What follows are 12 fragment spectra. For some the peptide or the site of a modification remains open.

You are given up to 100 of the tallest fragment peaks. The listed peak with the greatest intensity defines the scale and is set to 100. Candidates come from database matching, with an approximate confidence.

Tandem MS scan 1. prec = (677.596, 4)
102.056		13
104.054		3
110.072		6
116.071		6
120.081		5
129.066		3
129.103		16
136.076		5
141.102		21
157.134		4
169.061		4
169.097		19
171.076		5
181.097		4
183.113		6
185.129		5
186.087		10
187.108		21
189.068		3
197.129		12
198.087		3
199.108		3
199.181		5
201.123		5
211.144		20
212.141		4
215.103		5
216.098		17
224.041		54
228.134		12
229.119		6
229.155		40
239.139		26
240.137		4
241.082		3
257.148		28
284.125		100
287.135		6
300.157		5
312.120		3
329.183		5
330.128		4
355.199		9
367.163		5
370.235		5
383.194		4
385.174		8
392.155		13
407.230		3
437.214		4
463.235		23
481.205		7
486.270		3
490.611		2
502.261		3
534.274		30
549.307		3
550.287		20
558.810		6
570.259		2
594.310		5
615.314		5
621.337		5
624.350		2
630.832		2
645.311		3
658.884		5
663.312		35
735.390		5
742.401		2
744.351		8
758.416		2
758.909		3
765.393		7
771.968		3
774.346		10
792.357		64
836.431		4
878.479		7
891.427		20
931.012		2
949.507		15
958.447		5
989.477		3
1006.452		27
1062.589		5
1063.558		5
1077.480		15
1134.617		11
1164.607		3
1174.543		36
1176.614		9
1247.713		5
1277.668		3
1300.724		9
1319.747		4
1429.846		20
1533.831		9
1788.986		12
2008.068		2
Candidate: E(me)LLNTLADHLLANTPADVEEAMGQK
Certainty: 90%
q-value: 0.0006
Precursor neutral mass: 2706.355 Da
Fragment matches: 102.056: E immonium, 104.054: M immonium, 110.072: H immonium, 116.071: a1+, 129.103: y1-H2O+, 141.102: PA-CO internal, 157.134: LA-CO internal, 169.097: PA internal, 181.097: TP-H2O internal, 185.129: LA internal, 186.087: AN internal, 187.108: DV-CO internal, 189.068: MG internal, 198.087: NT-H2O internal, 199.108: TP internal, 201.123: VE-CO internal, 215.103: DV internal, 216.098: NT internal, 228.134: LN internal, 229.119: VE internal, 229.155: a2+, 239.139: b2-H2O+, 257.148: b2+, 284.125: PAD internal, 287.135: ANT internal, 300.157: LAD internal, 312.120: EEA-H2O internal, 329.183: LNT internal, 330.128: EEA internal, 370.235: b3+, 383.194: PADV internal, 385.174: TPAD internal, 437.214: y8-H2O++, 463.235: y4+, 502.261: b9-H2O++, 534.274: y5+, 558.810: b10-H2O++, 624.350: b11++, 645.311: y6-H2O+, 663.312: y6+, 758.416: b14-H2O++, 758.909: b14-NH3++, 774.346: y7-H2O+, 792.357: y7+, 891.427: y8+, 949.507: b18-H2O++, 1006.452: y9+, 1077.480: y10+, 1134.617: b10+, 1174.543: y11+, 1247.713: b11+, 1300.724: b12-H2O+, 1533.831: b14+

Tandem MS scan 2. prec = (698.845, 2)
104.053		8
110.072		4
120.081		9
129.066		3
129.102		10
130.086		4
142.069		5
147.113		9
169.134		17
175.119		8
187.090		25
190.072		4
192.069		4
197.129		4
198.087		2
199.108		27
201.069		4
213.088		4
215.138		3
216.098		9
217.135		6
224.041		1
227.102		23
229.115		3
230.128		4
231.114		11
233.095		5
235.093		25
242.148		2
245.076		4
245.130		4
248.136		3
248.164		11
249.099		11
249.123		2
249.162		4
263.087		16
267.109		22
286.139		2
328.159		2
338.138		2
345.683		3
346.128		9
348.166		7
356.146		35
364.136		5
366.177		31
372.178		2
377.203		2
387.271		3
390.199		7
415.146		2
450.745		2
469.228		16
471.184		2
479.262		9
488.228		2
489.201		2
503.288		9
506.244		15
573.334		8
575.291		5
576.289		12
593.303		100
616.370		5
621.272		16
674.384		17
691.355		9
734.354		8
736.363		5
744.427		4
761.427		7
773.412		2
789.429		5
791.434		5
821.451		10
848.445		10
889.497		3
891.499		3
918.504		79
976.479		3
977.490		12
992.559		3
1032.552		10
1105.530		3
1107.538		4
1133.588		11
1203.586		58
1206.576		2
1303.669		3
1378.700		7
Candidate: MMTNPFTGEVIR at M+1
Certainty: 99%
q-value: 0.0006
Precursor neutral mass: 1395.675 Da (M+1 peak)
Fragment matches: 104.053: M immonium, 120.081: F immonium, 175.119: y1+, 235.093: a2+, 245.076: b2-H2O+, 263.087: b2+, 286.139: GEV internal, 346.128: b3-H2O+, 364.136: b3+, 387.271: y3+, 450.745: y8-H2O++, 573.334: y5+, 674.384: y6+, 821.451: y7+, 918.504: y8+, 1032.552: y9+, 1133.588: y10+

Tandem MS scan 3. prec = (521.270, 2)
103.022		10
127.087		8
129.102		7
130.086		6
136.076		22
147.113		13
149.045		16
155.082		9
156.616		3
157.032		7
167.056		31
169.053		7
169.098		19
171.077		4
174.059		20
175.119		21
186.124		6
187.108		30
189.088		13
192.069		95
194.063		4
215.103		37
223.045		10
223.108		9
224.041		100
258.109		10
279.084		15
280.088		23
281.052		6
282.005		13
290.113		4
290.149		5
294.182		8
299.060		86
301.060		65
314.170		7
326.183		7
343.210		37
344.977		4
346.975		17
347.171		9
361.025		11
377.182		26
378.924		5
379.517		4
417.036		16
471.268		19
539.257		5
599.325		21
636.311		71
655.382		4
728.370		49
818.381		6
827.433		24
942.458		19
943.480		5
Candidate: none found
Precursor neutral mass: 1040.525 Da

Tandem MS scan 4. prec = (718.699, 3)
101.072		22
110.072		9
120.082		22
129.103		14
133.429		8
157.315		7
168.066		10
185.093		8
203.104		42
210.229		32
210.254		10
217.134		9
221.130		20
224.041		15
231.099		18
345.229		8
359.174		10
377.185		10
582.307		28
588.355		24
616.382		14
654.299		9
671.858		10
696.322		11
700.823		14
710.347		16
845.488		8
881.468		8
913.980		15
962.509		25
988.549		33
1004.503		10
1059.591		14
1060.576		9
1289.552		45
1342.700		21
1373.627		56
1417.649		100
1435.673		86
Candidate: TEPFSLHPGLAN(deam)DSVSGGVIR
Certainty: 85%
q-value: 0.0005
Precursor neutral mass: 2153.075 Da
Fragment matches: 110.072: H immonium, 120.082: F immonium, 203.104: a2+, 231.099: b2+, 582.307: PFSLH internal, 588.355: y6+, 671.858: y14++, 913.980: y18++, 962.509: y19++, 1004.503: y10+, 1342.700: y14+

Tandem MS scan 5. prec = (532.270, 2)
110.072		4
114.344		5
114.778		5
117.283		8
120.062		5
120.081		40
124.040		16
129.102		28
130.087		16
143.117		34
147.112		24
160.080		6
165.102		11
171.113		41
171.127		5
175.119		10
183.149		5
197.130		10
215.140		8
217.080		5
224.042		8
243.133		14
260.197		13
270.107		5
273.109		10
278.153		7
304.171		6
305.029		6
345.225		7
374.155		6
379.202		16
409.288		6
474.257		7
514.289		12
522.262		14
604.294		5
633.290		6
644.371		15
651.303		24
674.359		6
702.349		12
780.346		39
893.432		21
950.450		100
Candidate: LGLEEE(me)TMK
Certainty: 85%
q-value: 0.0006
Precursor neutral mass: 1062.525 Da
Fragment matches: 129.102: y1-H2O+, 130.087: y1-NH3+, 143.117: a2+, 147.112: y1+, 171.113: b2+, 215.140: LE-CO internal, 243.133: LE internal, 273.109: EE(me) internal, 278.153: y2+, 374.155: EE(me)T internal, 379.202: y3+, 522.262: y4+, 633.290: y5-H2O+, 651.303: y5+, 780.346: y6+, 893.432: y7+, 950.450: y8+

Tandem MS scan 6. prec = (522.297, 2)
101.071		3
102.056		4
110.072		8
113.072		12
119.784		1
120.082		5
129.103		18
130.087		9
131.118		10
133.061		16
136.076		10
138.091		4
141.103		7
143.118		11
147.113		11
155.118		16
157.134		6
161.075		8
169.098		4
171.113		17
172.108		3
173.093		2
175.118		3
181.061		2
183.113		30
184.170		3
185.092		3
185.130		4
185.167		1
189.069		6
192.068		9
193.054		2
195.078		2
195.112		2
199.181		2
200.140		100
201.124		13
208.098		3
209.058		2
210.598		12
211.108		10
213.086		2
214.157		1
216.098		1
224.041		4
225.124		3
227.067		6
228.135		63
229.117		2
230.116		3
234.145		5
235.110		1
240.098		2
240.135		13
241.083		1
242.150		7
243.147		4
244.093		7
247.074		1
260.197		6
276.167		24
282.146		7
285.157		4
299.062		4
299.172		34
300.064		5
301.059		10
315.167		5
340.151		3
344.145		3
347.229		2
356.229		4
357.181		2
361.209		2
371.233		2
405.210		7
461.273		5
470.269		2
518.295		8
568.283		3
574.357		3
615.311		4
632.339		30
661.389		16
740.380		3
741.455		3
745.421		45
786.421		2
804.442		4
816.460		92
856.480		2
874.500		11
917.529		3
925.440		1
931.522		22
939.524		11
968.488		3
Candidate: NLALNIESR(me)
Certainty: 75%
Not ruled out: NLALNIE(me)SR (10%)
These differ only in where the modification sits.
Precursor neutral mass: 1042.579 Da
Fragment matches, taking the likeliest candidate: 102.056: E immonium, 157.134: LA-CO internal, 172.108: y1-NH3+, 185.130: LA internal, 200.140: a2+, 211.108: b2-NH3+, 228.135: b2+, 276.167: y2+, 282.146: b3-NH3+, 299.172: b3+, 357.181: NIE internal, 405.210: y3+, 518.295: y4+, 615.311: y5-NH3+, 632.339: y5+, 745.421: y6+, 816.460: y7+

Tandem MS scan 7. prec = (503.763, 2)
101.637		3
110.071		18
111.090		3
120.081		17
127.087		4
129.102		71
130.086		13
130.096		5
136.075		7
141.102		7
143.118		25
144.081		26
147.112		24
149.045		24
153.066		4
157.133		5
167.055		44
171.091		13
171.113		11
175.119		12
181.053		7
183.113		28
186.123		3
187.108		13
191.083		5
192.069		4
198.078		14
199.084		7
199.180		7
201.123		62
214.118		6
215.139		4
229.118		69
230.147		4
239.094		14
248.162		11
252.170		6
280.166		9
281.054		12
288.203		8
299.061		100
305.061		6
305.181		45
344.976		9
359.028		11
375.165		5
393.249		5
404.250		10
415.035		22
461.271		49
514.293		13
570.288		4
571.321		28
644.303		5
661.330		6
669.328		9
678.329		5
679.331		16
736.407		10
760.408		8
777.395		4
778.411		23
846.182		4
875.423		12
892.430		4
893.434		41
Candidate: IDVW(diox)GVGTK
Certainty: 90%
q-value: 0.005
Precursor neutral mass: 1005.511 Da
Fragment matches: 129.102: y1-H2O+, 130.086: y1-NH3+, 147.112: y1+, 201.123: a2+, 214.118: GVG internal, 229.118: b2+, 230.147: y2-H2O+, 248.162: y2+, 305.181: y3+, 375.165: VW(diox)G internal, 404.250: y4+, 461.271: y5+, 661.330: y6-H2O+, 778.411: y7+, 875.423: y8-H2O+, 893.434: y8+

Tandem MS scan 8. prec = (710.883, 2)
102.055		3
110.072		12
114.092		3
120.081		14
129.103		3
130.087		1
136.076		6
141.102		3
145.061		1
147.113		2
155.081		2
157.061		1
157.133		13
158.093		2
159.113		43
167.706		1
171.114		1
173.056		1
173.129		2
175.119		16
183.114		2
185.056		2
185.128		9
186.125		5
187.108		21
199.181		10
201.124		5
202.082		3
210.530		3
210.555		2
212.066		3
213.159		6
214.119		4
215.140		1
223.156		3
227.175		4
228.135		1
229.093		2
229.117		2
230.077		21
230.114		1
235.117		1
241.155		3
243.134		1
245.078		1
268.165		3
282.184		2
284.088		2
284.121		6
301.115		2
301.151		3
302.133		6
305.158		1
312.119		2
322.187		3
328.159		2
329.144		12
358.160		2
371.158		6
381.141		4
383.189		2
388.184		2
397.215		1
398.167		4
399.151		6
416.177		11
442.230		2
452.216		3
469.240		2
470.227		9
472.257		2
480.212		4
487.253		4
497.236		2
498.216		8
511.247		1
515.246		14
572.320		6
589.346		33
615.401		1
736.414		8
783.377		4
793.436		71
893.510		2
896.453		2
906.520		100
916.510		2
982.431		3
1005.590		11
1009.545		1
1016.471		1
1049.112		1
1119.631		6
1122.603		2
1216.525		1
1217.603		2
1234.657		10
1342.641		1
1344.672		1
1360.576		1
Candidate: SVN(deam)NVLGFPGIFR
Certainty: 99%
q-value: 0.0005
Precursor neutral mass: 1419.751 Da
Fragment matches: 120.081: F immonium, 155.081: PG internal, 158.093: y1-NH3+, 159.113: a2+, 171.114: LG internal, 175.119: y1+, 186.125: NV-CO internal, 187.108: b2+, 202.082: N(deam)N-CO internal, 213.159: VL internal, 214.119: NV internal, 230.077: N(deam)N internal, 268.165: PGI internal, 284.121: b3-H2O+, 302.133: b3+, 305.158: y2-NH3+, 322.187: y2+, 329.144: VN(deam)N internal, 388.184: a4+, 398.167: b4-H2O+, 399.151: b4-NH3+, 416.177: b4+, 442.230: N(deam)NVL internal, 487.253: a5+, 497.236: b5-H2O+, 498.216: b5-NH3+, 515.246: b5+, 572.320: y5-NH3+, 589.346: y5+, 736.414: y6+, 793.436: y7+, 906.520: y8+, 1005.590: y9+, 1119.631: y10+, 1234.657: y11+

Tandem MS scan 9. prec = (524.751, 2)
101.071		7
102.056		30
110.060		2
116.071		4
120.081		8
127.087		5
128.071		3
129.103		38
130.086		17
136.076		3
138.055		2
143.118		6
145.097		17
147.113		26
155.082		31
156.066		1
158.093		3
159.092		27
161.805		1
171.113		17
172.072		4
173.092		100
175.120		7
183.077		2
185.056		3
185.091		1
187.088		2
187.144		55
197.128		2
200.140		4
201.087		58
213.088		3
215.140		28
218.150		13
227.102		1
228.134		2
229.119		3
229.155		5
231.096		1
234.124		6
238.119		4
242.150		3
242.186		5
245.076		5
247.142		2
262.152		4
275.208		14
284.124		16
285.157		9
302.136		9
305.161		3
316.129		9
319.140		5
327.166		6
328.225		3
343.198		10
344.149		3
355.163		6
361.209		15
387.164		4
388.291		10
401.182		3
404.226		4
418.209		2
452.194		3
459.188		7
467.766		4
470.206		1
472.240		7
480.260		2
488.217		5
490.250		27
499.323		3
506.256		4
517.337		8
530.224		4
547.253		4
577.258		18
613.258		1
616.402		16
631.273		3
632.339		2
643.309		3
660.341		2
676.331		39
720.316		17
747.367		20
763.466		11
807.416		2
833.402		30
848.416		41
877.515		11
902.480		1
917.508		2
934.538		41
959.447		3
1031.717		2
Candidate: AETAWEE(me)AK
Certainty: 90%
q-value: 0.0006
Precursor neutral mass: 1047.487 Da
Fragment matches: 102.056: E immonium, 129.103: y1-H2O+, 130.086: y1-NH3+, 147.113: y1+, 159.092: W immonium, 173.092: a2+, 183.077: b2-H2O+, 200.140: y2-H2O+, 201.087: b2+, 213.088: ET-H2O internal, 218.150: y2+, 231.096: ET internal, 284.124: b3-H2O+, 302.136: b3+, 316.129: WE internal, 343.198: y3-H2O+, 344.149: EE(me)A internal, 355.163: b4-H2O+, 361.209: y3+, 387.164: AWE internal, 459.188: WEE(me) internal, 472.240: y4-H2O+, 488.217: ETAW internal, 490.250: y4+, 530.224: AWEE(me) internal, 676.331: y5+, 747.367: y6+, 848.416: y7+, 959.447: y8-H2O+

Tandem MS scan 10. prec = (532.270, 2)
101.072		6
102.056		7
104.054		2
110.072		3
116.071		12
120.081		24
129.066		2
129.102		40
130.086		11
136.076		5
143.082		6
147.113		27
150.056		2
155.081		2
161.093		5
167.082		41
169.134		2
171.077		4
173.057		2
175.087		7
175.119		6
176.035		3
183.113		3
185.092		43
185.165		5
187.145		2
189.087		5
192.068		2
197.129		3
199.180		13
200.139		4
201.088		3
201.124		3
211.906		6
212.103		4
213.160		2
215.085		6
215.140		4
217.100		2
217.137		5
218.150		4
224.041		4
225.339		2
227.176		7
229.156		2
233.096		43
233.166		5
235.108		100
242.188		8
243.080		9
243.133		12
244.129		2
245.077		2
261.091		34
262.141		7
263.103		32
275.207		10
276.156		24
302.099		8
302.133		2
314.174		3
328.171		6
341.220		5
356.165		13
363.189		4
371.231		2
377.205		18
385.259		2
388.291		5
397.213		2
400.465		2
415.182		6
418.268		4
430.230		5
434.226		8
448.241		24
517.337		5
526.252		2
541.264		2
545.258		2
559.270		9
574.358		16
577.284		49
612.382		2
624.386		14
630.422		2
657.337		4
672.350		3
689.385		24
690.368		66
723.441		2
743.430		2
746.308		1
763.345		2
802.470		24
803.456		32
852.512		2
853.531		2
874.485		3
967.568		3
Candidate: none found
Precursor neutral mass: 1062.525 Da

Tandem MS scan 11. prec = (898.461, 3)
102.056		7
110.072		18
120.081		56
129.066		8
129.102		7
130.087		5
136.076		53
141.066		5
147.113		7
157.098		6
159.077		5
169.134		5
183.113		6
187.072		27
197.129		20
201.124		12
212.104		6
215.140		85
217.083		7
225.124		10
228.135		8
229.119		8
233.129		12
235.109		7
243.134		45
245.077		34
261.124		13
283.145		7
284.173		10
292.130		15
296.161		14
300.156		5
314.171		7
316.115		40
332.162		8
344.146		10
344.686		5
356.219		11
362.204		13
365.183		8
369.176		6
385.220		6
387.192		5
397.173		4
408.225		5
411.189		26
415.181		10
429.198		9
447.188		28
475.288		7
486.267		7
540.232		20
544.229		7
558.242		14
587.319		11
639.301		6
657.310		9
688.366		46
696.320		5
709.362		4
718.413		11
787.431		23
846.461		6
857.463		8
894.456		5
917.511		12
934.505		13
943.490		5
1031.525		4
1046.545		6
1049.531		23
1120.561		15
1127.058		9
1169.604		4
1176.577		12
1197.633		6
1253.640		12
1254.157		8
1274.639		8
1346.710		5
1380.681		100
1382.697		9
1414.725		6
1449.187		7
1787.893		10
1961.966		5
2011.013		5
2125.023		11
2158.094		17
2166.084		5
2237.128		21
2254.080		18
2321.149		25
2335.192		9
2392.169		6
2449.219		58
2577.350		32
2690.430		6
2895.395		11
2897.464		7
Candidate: IELIASE(me)NFVSEAVMEAQGSVLTNK
Certainty: 25%
Not ruled out: IELIASENFVSE(me)AVMEAQGSVLTNK (15%)
These differ only in where the modification sits.
Precursor neutral mass: 2692.361 Da
Fragment matches, taking the likeliest candidate: 102.056: E immonium, 120.081: F immonium, 129.102: y1-H2O+, 130.087: y1-NH3+, 147.113: y1+, 215.140: a2+, 225.124: b2-H2O+, 243.134: b2+, 300.156: EAV internal, 356.219: b3+, 362.204: y3+, 475.288: y4+, 718.413: y7+, 846.461: y8+, 917.511: y9+, 1031.525: b9+, 1046.545: y10+, 1169.604: y22++, 1346.710: b12+, 2321.149: y22-NH3+

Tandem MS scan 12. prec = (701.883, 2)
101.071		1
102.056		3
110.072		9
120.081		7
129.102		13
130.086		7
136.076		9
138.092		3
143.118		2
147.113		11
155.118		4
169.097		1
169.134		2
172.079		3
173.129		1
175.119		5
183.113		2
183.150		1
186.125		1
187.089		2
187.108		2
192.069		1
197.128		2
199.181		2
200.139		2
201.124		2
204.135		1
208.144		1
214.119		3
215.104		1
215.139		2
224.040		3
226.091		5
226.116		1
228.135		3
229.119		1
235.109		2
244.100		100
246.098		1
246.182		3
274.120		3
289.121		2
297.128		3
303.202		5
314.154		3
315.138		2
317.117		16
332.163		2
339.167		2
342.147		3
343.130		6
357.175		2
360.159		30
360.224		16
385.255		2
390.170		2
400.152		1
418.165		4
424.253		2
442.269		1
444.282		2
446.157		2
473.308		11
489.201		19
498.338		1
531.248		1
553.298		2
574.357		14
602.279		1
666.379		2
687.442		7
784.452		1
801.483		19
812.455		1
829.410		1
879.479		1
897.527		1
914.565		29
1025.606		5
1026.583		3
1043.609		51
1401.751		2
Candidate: DPFEINLNIISK
Certainty: 50%
Not ruled out: DPFENILNIISK (25%)
Two adjacent residues could be the other way round.
Precursor neutral mass: 1401.751 Da
Fragment matches, taking the likeliest candidate: 102.056: E immonium, 120.081: F immonium, 129.102: y1-H2O+, 130.086: y1-NH3+, 147.113: y1+, 173.129: IS-CO internal, 183.113: IS-H2O internal, 200.139: IN-CO internal, 201.124: IS internal, 228.135: IN internal, 332.163: a3+, 339.167: EIN-H2O internal, 342.147: b3-H2O+, 357.175: EIN internal, 360.159: b3+, 489.201: b4+, 574.357: y5+, 602.279: b5+, 687.442: y6+, 784.452: y7-NH3+, 801.483: y7+, 829.410: b7+, 914.565: y8+, 1025.606: y9-H2O+, 1026.583: y9-NH3+, 1043.609: y9+

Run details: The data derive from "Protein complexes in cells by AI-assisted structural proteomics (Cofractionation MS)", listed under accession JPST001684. Material from Bacillus subtilis subsp. subtilis str. 168 was analysed. Proteins were subjected to digestion with trypsin. Mass spectrometer used: Q Exactive.